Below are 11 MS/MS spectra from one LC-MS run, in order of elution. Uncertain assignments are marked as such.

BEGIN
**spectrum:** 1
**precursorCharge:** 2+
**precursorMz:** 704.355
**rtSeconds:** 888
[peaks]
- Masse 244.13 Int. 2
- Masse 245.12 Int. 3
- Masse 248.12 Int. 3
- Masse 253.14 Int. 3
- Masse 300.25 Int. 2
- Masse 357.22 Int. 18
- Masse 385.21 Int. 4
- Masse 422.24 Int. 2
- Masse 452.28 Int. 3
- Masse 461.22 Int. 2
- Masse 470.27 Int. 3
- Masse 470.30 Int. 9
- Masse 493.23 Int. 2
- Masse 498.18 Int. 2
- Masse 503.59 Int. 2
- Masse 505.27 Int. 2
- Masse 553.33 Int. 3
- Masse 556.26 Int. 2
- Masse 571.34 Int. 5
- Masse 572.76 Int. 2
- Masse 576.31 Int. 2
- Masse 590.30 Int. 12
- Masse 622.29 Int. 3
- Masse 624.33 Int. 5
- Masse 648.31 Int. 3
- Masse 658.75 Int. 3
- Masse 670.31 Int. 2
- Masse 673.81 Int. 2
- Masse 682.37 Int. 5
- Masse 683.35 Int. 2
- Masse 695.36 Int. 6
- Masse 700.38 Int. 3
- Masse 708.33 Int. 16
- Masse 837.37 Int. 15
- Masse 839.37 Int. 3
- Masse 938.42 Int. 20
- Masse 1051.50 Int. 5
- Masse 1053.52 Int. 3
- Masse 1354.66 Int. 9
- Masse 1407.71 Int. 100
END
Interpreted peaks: y5 493.23, y7 +SQ 708.33, y8 +E 837.37, y9 +T 938.42, y10 +L 1051.50, y11²⁺ +K 590.30, b3 +LDK 357.22, b4 +L 470.30, b5 +T 571.34, b6 +E 700.38, y2-NH3 245.12, b4-H2O 452.28, b5-H2O 553.33, b6-H2O 682.37, b6-NH3 683.35, b7-H2O²⁺ 385.21, precursor-H2O²⁺ 695.36, precursor 1407.71
Peptide call: LDKLTESQSGSSR (99%)

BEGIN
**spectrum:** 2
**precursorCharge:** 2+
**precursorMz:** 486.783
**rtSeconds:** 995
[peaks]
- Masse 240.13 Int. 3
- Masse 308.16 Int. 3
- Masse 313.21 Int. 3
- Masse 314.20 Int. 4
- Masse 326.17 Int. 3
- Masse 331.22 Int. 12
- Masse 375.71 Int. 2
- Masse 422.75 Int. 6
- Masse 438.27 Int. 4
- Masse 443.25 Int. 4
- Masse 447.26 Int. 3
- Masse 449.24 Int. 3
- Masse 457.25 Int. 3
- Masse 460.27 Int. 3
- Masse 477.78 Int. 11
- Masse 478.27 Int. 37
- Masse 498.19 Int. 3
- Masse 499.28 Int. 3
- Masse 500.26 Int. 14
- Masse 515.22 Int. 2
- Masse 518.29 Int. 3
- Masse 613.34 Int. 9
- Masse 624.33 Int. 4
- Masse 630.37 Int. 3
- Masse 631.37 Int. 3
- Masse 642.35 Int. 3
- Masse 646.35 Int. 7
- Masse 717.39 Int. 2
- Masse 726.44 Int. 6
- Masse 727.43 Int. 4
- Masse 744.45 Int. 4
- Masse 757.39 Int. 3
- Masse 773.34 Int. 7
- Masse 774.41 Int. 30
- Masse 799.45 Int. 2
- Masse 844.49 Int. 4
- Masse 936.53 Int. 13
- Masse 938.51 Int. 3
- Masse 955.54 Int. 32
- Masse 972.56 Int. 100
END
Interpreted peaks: y2 +RR 331.22, y5 +IAD 630.37, y7 +TL 844.49, y7²⁺ 422.75, b6 642.35, y2-H2O 313.21, y2-NH3 314.20, y4-NH3 500.26, y5-NH3 613.34, b3-NH3 326.17, b4-H2O 438.27, b6-H2O 624.33, precursor-H2O²⁺ 477.78, precursor-NH3²⁺ 478.27
Peptide call: QTLIADRR (90%)

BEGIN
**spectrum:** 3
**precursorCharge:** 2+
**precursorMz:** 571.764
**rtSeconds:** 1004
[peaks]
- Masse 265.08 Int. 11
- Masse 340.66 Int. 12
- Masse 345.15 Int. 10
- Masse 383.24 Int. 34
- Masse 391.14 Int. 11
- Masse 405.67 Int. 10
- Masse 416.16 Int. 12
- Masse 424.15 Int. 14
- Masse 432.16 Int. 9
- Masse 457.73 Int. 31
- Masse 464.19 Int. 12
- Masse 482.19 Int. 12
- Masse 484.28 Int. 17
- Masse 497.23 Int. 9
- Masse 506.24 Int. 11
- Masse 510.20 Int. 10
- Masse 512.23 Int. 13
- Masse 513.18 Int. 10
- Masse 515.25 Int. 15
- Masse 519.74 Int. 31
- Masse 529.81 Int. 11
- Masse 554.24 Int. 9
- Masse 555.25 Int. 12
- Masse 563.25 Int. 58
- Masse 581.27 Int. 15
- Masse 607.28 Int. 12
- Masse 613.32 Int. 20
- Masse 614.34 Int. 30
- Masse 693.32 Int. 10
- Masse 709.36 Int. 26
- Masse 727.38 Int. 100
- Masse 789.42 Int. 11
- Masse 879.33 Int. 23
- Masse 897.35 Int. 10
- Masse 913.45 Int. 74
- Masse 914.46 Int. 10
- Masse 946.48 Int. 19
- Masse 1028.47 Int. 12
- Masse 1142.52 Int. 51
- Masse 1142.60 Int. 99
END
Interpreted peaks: y3 +HVK 383.24, y4 +T 484.28, y5 +E 613.32, y6 +N 727.38, y7 +W 913.45, y8 +D 1028.47, b3 +NDW 416.16, b7 897.35, y6-H2O 709.36, y8-NH3²⁺ 506.24, b4-NH3 513.18, b7-H2O 879.33, precursor-NH3²⁺ 563.25, precursor 1142.52
Peptide call: NDWNETHVK (99%)

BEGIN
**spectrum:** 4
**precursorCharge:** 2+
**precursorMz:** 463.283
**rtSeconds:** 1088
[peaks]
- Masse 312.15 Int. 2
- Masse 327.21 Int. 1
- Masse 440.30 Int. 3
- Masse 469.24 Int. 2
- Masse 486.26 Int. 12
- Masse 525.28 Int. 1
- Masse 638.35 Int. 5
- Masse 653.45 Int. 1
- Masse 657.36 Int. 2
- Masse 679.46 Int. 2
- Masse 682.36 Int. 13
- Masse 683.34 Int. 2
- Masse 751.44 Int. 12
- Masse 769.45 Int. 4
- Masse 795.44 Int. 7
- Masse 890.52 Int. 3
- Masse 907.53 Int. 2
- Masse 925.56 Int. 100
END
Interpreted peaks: y4 486.26, b4 440.30, b7 +PVD 751.44, y4-NH3 469.24, y6-NH3 682.36, y7-NH3 795.44, precursor 925.56, int. LGR 327.21
Peptide call: LLGRPVDR (90%)

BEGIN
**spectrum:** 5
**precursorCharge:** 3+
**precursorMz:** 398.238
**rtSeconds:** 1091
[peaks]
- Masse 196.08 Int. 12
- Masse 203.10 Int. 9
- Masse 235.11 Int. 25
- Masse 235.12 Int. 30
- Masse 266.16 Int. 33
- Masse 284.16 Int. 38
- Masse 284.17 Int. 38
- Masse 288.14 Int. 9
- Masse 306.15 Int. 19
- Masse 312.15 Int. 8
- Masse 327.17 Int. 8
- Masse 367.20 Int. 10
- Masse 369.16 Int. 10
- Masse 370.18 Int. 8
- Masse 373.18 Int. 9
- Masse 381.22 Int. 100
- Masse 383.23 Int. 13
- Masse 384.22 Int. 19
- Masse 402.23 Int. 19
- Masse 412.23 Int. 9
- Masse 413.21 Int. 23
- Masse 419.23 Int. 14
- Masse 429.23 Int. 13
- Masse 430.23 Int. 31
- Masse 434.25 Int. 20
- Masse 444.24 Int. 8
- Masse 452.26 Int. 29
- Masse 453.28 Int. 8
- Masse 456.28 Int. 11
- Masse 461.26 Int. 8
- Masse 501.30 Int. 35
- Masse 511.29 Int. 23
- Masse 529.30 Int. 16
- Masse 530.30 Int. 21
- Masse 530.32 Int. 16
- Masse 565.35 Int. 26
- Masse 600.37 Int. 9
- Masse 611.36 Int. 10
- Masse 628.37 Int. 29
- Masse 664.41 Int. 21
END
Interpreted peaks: y2 +HK 284.17, y3 +P 381.22, y4 +A 452.26, y5 +L 565.35, y6 +V 664.41, b4 430.23, b5 +V 529.30, b6 +V 628.37, y4-H2O 434.25, b3-NH3 284.16, b4-H2O 412.23, b4-NH3 413.21, b5-H2O 511.29, a4 402.23, a5 501.30, a6 600.37, int. PH 235.12, int. APH 306.15
Peptide call: KATEVVLAPHK (99%)

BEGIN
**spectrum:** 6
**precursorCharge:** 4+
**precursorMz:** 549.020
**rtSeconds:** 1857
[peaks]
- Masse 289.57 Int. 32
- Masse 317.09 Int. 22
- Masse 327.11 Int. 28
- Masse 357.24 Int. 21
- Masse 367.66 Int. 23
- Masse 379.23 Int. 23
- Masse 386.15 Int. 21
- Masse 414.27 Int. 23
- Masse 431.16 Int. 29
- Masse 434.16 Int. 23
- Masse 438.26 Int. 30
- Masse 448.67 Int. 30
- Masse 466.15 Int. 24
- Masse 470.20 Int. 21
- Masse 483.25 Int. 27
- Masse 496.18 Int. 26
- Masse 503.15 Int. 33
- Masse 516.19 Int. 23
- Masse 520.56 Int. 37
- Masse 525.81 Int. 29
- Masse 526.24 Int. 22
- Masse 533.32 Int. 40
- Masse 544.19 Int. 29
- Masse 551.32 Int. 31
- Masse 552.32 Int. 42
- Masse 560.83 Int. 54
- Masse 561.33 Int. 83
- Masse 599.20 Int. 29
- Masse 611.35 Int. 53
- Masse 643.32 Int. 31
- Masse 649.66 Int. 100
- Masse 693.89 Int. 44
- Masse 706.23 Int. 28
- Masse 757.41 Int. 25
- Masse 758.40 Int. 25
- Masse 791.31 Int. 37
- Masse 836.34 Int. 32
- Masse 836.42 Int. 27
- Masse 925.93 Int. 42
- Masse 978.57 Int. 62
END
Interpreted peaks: y4 414.27, y5 +H 551.32, y9 978.57, y11²⁺ +AA 560.83, y12²⁺ +T 611.35, y14²⁺ +EY 757.41, y11-NH3²⁺ 552.32, b7-H2O 791.31
Peptide call: FTPSC(cam)SEYTAAALKDHGPLK (90%)

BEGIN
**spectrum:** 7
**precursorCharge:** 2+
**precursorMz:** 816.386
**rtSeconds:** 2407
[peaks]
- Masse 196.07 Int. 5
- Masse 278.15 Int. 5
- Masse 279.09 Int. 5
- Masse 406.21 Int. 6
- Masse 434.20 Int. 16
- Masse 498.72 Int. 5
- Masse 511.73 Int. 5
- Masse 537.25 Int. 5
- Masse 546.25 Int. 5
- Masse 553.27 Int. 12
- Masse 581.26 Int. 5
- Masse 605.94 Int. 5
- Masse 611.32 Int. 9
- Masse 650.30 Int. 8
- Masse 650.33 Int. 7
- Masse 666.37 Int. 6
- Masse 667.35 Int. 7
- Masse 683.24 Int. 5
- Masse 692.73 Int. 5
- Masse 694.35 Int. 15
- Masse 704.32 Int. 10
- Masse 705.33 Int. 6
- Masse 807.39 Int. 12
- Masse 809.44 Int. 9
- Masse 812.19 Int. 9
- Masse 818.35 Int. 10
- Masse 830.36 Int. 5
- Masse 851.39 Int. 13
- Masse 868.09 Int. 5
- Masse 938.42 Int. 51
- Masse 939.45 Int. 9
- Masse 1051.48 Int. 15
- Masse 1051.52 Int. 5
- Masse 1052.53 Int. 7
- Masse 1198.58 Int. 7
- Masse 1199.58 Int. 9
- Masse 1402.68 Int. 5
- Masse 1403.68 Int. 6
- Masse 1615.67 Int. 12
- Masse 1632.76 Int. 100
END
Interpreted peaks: y8 704.32, y9 +F 851.39, y10 +S 938.42, y11 +I 1051.52, y12 +F 1198.58, y14 +GF 1402.68, b4 434.20, b5 +F 581.26, b6 +I 694.35, a4 406.21, a5 553.27, precursor-H2O²⁺ 807.39, y12 M+1 1199.58, y14 M+1 1403.68
Peptide call: TQGFFISFEGGEGAGK (90%)

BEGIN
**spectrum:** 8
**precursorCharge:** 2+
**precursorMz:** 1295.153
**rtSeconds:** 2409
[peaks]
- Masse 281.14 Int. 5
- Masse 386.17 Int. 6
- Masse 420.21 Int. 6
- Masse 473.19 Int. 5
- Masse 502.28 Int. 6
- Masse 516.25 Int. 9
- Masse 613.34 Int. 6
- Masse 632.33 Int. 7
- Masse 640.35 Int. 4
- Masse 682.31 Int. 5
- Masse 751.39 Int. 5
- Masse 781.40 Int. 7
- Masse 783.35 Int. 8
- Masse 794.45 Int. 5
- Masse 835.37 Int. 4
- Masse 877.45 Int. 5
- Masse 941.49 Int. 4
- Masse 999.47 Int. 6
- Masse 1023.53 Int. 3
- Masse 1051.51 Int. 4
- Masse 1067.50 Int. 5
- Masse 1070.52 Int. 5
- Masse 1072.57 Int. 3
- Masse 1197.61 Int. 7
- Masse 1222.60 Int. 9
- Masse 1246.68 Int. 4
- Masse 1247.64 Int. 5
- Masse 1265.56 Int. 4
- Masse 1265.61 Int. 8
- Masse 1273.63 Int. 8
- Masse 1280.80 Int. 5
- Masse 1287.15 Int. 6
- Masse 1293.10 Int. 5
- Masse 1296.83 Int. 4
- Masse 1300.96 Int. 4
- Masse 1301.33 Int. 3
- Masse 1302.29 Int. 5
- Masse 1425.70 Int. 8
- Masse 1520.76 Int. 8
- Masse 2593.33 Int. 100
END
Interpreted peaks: y4 420.21, y6 +FD 682.31, y7 +T 783.35, y10 +GQV 1067.50, y14 1520.76, b10 941.49, b16-H2O²⁺ 781.40
Peptide call: VPPGGFIAMAQPLKDGQVTFDDGTK (90%)

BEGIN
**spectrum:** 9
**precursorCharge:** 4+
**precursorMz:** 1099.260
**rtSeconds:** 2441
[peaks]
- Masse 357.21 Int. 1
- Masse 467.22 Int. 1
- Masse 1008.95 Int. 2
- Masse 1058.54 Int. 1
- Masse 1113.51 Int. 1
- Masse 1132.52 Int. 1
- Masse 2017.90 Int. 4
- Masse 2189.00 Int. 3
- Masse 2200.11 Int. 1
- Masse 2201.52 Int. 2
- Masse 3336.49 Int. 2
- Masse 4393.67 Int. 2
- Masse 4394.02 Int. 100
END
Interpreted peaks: y3 +YER 467.22, y30 3336.49, b3 +KLD 357.21, b9 1058.54, y20-NH3²⁺ 1132.52, b20-NH3²⁺ 1113.51, precursor 4394.02
Peptide call: KLDPYLNVDPGTMSPYQHGEVFVTDDGAETDLDLGHYER (60%); alternatively anything else (40%)

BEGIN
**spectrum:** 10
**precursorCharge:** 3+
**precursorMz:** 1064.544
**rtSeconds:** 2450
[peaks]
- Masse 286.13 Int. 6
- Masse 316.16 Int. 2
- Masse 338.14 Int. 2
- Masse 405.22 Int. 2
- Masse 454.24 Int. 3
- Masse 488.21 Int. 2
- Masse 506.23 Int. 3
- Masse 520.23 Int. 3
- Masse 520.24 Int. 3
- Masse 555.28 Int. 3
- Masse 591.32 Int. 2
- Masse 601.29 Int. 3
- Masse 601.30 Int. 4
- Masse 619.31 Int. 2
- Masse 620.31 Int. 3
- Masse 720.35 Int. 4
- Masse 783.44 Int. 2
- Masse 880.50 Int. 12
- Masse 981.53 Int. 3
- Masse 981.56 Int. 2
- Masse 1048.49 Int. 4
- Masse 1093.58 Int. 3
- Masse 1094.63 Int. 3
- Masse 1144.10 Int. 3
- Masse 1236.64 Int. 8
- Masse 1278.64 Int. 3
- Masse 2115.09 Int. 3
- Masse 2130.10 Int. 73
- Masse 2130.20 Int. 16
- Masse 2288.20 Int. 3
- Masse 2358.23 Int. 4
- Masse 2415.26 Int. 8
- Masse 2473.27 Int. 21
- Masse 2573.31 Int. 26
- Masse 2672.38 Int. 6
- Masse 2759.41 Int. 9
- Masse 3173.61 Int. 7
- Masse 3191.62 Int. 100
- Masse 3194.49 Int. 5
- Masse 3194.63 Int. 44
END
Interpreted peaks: y8 783.44, y9 +P 880.50, y10 +T 981.56, y11 +L 1094.63, y21²⁺ 1093.58, y22²⁺ +T 1144.10, y23 +A 2358.23, y24 +G 2415.26, y25²⁺ +G 1236.64, y26 +T 2573.31, y27 +V 2672.38, y28 +S 2759.41, b3 +IGD 286.13, b5 +FS 520.24, b6 +V 619.31, b7 +T 720.35, y26-NH3²⁺ 1278.64, b6-H2O 601.30, a6 591.32, precursor 3191.62
Peptide call: IGDFSVTGGATYTDAVIDKDALTPAVVGNAPR (90%)

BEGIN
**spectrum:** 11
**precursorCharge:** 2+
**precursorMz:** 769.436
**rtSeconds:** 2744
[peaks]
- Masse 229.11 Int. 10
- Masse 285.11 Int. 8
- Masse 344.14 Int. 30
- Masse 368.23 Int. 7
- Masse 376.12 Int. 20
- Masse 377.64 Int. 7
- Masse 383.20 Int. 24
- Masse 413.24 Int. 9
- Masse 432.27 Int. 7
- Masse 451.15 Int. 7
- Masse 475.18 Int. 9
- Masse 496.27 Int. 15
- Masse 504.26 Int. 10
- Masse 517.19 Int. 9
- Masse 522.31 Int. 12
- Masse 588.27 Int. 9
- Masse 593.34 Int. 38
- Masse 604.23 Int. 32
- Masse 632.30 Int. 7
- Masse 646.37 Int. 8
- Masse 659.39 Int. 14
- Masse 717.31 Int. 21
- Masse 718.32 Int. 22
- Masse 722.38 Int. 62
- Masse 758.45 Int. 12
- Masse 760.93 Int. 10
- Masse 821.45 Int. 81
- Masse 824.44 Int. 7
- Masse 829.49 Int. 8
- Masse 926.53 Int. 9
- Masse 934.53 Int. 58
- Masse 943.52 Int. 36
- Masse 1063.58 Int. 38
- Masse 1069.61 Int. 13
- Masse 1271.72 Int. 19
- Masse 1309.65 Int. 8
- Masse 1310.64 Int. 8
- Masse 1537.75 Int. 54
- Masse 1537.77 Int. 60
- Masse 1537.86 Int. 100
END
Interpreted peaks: y6 659.39, y7 +V 758.45, y8 +A 829.49, y9 +N 943.52, b4 383.20, b5 +L 496.27, precursor-NH3²⁺ 760.93, precursor 1537.86
Peptide call: GPLDLVNAVLDAGRK (90%)
Further peaks fit a co-eluting peptide: DLDMELVEAYLAR, 2+, precursor 769.38. Ions: b3 344.14, b4 475.18, y4 522.31, y5 593.34, b5 604.23, b6 717.31, y7 821.45, y8 934.53, y9 1063.58, y11 1309.65

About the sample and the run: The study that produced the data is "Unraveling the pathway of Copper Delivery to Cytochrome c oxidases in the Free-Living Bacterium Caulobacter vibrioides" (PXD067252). This one is from Caulobacter vibrioides NA1000. Experimental condition: strain: NA1000; material: whole cells. The enzyme used for digestion was trypsin. The mass spectrometer was timsTOF Pro.